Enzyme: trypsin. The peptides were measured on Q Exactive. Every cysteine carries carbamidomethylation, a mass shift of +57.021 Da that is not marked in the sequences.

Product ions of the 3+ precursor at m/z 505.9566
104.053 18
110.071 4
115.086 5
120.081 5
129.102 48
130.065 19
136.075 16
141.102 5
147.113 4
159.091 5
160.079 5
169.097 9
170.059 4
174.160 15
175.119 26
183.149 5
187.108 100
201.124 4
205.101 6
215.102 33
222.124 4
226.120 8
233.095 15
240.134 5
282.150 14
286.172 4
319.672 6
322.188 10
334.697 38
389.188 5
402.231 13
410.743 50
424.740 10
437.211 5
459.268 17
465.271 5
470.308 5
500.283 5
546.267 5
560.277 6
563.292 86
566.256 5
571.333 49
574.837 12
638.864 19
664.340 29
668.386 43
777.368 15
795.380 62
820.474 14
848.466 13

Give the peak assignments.
* 175.12 = y_1 +R
* 571.33 = y_4 +PWI
* 286.17 = y_4^2
* 668.39 = y_5 +P
* 334.70 = y_5^2
* 574.84 = y_9^2
* 638.86 = y_10^2 +Q
* 240.13 = b_2 +[Gln->pyro-Glu]-QK
* 319.67 = b_5^2 +QNR
* 848.47 = b_7 +PI
* 424.74 = b_7^2
* 222.12 = b_2-H2O
* 820.47 = a_7
* 500.28 = prec-NH3^3
* 159.09 = imm W

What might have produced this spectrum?
[Gln->pyro-Glu]-QKQNRPIPPWIR (99%)

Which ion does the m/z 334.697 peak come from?
For m/z 334.697, the assignment is y_5^2: the last 5 residues (PPWIR), charge 2+.

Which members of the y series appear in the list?
y1, y4, y5, y9 and y10.

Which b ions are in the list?
b2, b5 and b7.